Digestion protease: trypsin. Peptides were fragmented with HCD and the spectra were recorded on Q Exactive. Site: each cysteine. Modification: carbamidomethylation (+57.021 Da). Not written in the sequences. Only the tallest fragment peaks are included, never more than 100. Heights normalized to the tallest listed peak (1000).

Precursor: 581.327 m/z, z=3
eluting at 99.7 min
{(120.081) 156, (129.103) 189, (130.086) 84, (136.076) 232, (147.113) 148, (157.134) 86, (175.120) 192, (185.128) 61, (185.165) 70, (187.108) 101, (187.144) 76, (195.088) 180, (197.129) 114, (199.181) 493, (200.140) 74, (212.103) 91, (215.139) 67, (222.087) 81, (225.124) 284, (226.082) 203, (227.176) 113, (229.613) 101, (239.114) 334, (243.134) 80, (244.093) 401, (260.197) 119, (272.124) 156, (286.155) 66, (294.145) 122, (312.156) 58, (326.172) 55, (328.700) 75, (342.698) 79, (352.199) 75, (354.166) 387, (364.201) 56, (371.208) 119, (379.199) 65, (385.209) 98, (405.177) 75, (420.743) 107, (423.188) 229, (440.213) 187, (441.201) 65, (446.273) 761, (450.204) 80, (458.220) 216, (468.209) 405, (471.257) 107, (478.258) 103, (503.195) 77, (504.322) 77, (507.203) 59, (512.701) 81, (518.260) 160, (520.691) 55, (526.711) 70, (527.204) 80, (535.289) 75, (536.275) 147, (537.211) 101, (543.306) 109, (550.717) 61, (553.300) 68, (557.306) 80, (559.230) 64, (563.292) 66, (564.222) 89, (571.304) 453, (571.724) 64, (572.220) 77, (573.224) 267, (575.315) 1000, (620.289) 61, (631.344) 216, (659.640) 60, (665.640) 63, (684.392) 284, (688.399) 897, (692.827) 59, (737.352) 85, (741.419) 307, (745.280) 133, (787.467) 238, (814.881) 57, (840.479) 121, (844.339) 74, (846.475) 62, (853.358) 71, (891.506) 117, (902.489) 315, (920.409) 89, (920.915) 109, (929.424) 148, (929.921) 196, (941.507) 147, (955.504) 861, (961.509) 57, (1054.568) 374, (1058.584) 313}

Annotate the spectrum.
y1 +R = 175.120 | y4 +GTL = 446.273 | y5 +E = 575.315 | y6 +L = 688.399 | y7 +V = 787.467 | y8 +D = 902.489 | y10 +GV = 1058.584 | b4 = 458.220 | b4^2+ = 229.613 | b5 +I = 571.304 | b5^2+ = 286.155 | b6 +I = 684.392 | b6^2+ = 342.698 | b7 +G = 741.419 | b7^2+ = 371.208 | b8 +V = 840.479 | b8^2+ = 420.743 | b9 +D = 955.504 | b9^2+ = 478.258 | b10 +V = 1054.568 | y5-H2O = 557.306 | b4-H2O = 440.213 | b5-H2O = 553.300 | b9-CH4SO = 891.506 | a5 = 543.306 | internal TL-CO = 187.144 | internal TL-H2O = 197.129 | internal II-CO = 199.181 | internal TL = 215.139 | internal LE-H2O = 225.124 | internal II = 227.176 | internal LE = 243.134 | internal GVD = 272.124 | internal IGVD = 385.209

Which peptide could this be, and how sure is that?
RGPM[+15.9949]IIGVDVLEGTLR
Match confidence: very high

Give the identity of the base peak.
It is y5 at m/z 575.315: the last 5 residues (EGTLR), charge 1+.

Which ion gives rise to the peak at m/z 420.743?
m/z 420.743, ion b8^2+, the first 8 residues (RGPMIIGV), charge 2+.

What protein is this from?
Eukaryotic translation initiation factor 5B (FUN12, P39730), residues 877 to 892.